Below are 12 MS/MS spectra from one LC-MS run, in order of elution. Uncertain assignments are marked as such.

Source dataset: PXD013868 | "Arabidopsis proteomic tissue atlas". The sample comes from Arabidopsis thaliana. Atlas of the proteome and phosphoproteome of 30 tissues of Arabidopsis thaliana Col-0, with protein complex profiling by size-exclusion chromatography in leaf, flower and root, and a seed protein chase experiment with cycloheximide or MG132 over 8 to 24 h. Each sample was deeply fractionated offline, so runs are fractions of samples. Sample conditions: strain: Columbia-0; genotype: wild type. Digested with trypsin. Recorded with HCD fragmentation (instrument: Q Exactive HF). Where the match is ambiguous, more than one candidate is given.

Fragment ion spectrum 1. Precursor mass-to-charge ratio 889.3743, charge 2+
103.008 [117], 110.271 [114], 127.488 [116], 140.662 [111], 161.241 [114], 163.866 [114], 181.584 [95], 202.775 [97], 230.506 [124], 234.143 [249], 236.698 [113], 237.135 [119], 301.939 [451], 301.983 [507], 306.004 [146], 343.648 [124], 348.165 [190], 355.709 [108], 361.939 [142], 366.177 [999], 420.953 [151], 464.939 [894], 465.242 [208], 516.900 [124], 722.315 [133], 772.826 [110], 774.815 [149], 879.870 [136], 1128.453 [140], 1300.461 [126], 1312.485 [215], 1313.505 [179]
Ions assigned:
y2: 234.143
y6: 722.315
y12: 1312.485
y14 2+: 774.815
b3: 366.177
b4: 465.242
b3-H2O: 348.165
parent-H2O 2+: 879.870
Possible peptides:
  EVHVGDSTN(deam)DNNMESK via the M+1 peak - 70%

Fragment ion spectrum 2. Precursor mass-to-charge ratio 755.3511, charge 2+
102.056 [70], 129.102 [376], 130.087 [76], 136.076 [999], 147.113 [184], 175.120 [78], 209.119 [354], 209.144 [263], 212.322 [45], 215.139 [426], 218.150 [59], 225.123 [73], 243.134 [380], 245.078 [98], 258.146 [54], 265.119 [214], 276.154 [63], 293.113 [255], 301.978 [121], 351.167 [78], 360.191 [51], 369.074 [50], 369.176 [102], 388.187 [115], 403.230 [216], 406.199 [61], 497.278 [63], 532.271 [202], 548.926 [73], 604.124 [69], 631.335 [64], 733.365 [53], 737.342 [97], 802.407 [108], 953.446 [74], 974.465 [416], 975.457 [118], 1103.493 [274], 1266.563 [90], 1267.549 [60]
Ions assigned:
y1: 147.113
y2: 218.150
y5: 403.230
y6: 532.271
y7: 631.335
y9: 802.407
y11: 974.465
y12: 1103.493
y13: 1266.563
b2: 243.134
b3: 406.199
y1-H2O: 129.102
y1-NH3: 130.087
b2-H2O: 225.123
b3-H2O: 388.187
a1: 102.056
a2: 215.139
internal YE-CO: 265.119
internal YE: 293.113
imm(Y): 136.076
Possible peptides:
  ELYEGDGNVEGGAAK via the M+1 peak - 99%

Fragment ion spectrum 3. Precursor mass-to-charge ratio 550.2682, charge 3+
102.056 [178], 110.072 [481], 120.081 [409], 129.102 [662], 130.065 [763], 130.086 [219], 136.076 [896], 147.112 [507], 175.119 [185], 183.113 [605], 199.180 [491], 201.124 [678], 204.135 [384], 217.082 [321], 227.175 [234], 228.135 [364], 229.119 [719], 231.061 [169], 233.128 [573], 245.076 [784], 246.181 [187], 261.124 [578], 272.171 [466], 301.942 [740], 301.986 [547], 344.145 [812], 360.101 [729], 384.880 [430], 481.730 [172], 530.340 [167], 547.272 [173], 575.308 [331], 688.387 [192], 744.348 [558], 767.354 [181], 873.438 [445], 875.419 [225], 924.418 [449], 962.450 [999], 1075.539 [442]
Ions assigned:
y1: 147.112
y4: 530.340
y7: 875.419
y8: 962.450
y8 2+: 481.730
y9: 1075.539
y13 2+: 767.354
b2: 229.119
b3: 344.145
y1-H2O: 129.102
y1-NH3: 130.086
a2: 201.124
internal DDE: 360.101
imm(E): 102.056
Possible peptides:
  LDDEVLSDDDQVRK via the M+2 peak - 99%

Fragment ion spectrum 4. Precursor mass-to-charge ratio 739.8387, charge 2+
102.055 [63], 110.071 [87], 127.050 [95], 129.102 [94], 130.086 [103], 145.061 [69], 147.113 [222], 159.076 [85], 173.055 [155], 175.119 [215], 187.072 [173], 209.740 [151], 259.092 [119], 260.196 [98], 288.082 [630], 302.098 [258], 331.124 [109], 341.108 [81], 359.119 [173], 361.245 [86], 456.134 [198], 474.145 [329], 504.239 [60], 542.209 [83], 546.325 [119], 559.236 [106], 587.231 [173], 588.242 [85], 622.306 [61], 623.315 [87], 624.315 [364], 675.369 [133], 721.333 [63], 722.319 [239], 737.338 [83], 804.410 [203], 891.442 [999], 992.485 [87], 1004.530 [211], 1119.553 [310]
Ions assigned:
y1: 147.113
y2: 260.196
y3: 361.245
y5: 546.325
y6: 675.369
y7: 804.410
y8: 891.442
y9: 1004.530
y10: 1119.553
b2: 173.055
b3: 288.082
b4: 359.119
b5: 474.145
b6: 587.231
y1-H2O: 129.102
y1-NH3: 130.086
b4-H2O: 341.108
b5-H2O: 456.134
a2: 145.061
a4: 331.124
a6: 559.236
internal DA-CO: 159.076
internal DA: 187.072
internal EE: 259.092
internal DDA: 302.098
imm(E): 102.055
Possible peptides:
  GDDADISEEANTIK via the M+1 peak - 99%

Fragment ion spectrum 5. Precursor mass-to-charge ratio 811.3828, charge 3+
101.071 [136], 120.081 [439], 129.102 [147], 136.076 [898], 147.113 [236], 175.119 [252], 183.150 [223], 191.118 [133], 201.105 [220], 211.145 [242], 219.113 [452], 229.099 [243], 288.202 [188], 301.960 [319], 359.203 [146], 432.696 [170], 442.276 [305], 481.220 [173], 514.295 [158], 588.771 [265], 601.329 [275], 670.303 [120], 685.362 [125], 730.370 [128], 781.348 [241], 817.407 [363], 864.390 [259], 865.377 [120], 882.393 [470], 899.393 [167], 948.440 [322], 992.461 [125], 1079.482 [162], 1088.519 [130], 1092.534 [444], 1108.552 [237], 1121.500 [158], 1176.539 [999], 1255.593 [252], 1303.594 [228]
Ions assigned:
y1: 175.119
y2: 288.202
y4: 514.295
y5: 601.329
y6: 730.370
y7: 817.407
y8: 948.440
y9: 1079.482
y10: 1176.539
y10 2+: 588.771
y11 2+: 670.303
b7: 781.348
b8: 882.393
b10: 1092.534
b11: 1255.593
b8-H2O: 864.390
b8-NH3: 865.377
b8-H2O 2+: 432.696
b9-H2O 2+: 481.220
internal PL-CO: 183.150
internal PM-CO: 201.105
internal PL: 211.145
internal PM: 229.099
imm(Q): 101.071
imm(Y): 136.076
Possible peptides:
  HDLESAQTPLYPMMSESPELR via the M+1 peak - 99%

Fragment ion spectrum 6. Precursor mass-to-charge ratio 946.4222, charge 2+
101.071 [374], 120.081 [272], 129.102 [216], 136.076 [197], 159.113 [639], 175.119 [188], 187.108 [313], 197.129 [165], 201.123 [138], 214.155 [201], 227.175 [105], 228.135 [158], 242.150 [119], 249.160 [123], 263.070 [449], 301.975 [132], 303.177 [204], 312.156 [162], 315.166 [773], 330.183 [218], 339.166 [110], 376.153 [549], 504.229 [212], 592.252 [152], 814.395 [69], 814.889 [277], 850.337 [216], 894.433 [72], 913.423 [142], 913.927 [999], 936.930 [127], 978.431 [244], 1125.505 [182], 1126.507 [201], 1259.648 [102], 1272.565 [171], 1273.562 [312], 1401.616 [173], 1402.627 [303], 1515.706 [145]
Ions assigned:
y1: 175.119
y2: 303.177
y4: 592.252
y6: 850.337
y7: 978.431
y8: 1125.505
y9: 1272.565
y10: 1401.616
y12 2+: 814.395
b2: 263.070
b3: 376.153
b3-CH4SO: 312.156
parent-CH4SO 2+: 913.423
imm(Q): 101.071
imm(F): 120.081
parent-CH4SO 2+ isotope: 913.927
y8 isotope: 1126.507
y9 isotope: 1273.562
y10 isotope: 1402.627
Possible peptides:
  M(ox)DLLEFFKEEC(cam)EQR via the M+2 peak - 99%

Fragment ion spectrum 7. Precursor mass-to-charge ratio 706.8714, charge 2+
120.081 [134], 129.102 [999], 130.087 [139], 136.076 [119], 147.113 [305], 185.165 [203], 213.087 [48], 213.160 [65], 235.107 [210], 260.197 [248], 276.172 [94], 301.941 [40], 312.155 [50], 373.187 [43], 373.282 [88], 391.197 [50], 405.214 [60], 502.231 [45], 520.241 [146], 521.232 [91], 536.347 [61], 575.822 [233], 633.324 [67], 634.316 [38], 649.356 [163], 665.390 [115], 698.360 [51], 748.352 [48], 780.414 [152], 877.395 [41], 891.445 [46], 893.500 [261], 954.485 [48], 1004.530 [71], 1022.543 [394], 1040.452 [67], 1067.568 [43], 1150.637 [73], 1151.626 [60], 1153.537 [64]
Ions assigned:
y1: 147.113
y2: 260.197
y3: 373.282
y4: 536.347
y5: 665.390
y6: 780.414
y7: 893.500
y8: 1022.543
y9: 1150.637
y9 2+: 575.822
y10 2+: 649.356
b3: 391.197
b4: 520.241
b5: 633.324
b6: 748.352
b7: 877.395
b8: 1040.452
b9: 1153.537
y1-H2O: 129.102
y1-NH3: 130.087
y8-H2O: 1004.530
b3-H2O: 373.187
b4-H2O: 502.231
a2: 235.107
parent-NH3 2+: 698.360
internal FK: 276.172
internal FKE: 405.214
imm(F): 120.081
imm(Y): 136.076
Possible peptides:
  N(deam)FKEIDEYLLK - 99%

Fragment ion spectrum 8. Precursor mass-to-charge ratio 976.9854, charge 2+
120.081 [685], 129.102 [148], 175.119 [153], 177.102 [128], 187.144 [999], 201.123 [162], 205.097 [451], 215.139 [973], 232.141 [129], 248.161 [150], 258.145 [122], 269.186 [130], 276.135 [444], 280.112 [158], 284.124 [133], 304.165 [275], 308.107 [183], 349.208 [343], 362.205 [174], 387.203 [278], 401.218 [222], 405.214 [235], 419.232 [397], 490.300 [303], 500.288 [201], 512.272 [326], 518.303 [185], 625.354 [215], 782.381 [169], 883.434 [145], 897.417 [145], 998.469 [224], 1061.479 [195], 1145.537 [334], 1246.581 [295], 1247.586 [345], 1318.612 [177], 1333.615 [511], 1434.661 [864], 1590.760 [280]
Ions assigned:
y2: 248.161
y3: 349.208
y4: 512.272
y5: 625.354
y7: 883.434
y8: 998.469
y9: 1145.537
y10: 1246.581
y11: 1333.615
y12: 1434.661
y14: 1590.760
b2: 215.139
b3: 362.205
b4: 419.232
b5: 518.303
y1-H2O: 129.102
b4-H2O: 401.218
b5-H2O: 500.288
a2: 187.144
a5: 490.300
internal FG-CO: 177.102
internal VT: 201.123
internal FG: 205.097
internal GVT: 258.145
internal FGV: 304.165
internal FGVT: 405.214
imm(F): 120.081
y10 isotope: 1247.586
Possible peptides:
  TLFGVTSTFDEELYTTK via the M+1 peak - 99%

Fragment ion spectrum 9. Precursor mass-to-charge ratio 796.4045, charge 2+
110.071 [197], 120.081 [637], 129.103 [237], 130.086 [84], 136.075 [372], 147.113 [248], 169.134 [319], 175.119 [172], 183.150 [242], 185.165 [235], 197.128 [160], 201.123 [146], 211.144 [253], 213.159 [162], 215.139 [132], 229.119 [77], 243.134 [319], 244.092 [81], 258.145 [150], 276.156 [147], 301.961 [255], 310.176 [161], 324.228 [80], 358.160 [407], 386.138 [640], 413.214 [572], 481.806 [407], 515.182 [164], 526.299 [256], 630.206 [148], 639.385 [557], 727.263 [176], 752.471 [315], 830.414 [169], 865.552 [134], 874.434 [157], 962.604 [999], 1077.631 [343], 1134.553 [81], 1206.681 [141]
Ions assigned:
y1: 147.113
y2: 276.156
y3: 413.214
y4: 526.299
y5: 639.385
y6: 752.471
y7: 865.552
y8: 962.604
y8 2+: 481.806
y9: 1077.631
y10: 1206.681
b3: 386.138
b4: 515.182
b5: 630.206
b6: 727.263
y1-H2O: 129.103
y1-NH3: 130.086
y2-H2O: 258.145
internal PL-CO: 183.150
internal PL: 211.144
internal EL-CO: 215.139
internal EL: 243.134
internal PLI: 324.228
internal LED: 358.160
imm(H): 110.071
Possible peptides:
  C(pyrocam)ELEDPLILIHEK - 70%

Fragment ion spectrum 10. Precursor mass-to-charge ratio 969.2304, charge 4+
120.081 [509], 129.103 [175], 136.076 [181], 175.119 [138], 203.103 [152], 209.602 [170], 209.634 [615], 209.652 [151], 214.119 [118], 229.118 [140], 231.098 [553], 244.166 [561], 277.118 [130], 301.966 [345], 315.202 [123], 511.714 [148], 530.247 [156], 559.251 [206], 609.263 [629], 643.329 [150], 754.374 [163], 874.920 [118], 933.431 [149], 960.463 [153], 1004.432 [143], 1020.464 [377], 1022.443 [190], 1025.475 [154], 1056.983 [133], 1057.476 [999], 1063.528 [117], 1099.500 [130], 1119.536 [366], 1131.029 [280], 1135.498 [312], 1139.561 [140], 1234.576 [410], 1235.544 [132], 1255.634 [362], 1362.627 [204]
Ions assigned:
y2: 244.166
y3: 315.202
y8: 933.431
y9: 1020.464
y10: 1119.536
y23 2+: 1255.634
b6: 609.263
b10 2+: 511.714
b11: 1135.498
b12: 1234.576
b13: 1362.627
y1-H2O: 129.103
y5-H2O: 559.251
Possible peptides:
  HADGDIPNDSLVQPSPSLPDKEIEVVVSENLM(ox)DAPK via the M+2 peak - 90%

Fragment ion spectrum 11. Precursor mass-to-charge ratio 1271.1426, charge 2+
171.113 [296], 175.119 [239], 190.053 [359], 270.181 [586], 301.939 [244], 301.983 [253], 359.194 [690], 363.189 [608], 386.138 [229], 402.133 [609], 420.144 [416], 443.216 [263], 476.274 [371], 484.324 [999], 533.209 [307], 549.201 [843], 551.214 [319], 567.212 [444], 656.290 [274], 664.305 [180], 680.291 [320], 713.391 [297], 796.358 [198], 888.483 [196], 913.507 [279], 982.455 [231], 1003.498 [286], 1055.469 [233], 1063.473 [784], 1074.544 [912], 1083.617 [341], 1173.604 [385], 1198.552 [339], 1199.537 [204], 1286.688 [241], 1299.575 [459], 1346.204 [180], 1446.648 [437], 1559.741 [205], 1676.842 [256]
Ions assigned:
y3: 363.189
y4: 476.274
y8: 888.483
y9: 1003.498
y10: 1074.544
y11: 1173.604
y12: 1286.688
b2: 171.113
b3: 270.181
internal VLDD: 443.216
Possible peptides:
  AVVLDDPNEETALVADANQVISEK via the M+1 peak - 90%

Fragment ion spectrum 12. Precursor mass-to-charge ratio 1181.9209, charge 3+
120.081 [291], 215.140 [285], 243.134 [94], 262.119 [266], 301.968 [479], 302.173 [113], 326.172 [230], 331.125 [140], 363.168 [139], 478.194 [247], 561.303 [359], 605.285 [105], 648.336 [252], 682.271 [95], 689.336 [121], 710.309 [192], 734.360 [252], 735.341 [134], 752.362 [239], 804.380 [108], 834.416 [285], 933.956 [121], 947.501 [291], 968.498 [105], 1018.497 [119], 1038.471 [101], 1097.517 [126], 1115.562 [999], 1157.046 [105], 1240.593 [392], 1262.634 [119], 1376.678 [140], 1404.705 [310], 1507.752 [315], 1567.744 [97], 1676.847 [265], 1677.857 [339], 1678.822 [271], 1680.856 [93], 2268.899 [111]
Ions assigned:
y5: 561.303
y6: 648.336
y7: 834.416
y8: 947.501
y13: 1404.705
y19 2+: 1018.497
b3: 331.125
b11: 1240.593
b14: 1507.752
imm(F): 120.081
Possible peptides:
  TNDIIFANHDVPAVGPVNTYGGTEIIWSPYGPK via the M+1 peak - 45%
  TNDIIFANHDVPAVGPVN(deam)TYGGTEIIWSPYGPK - 45%
Either deamidation, or the instrument picked a heavier isotope.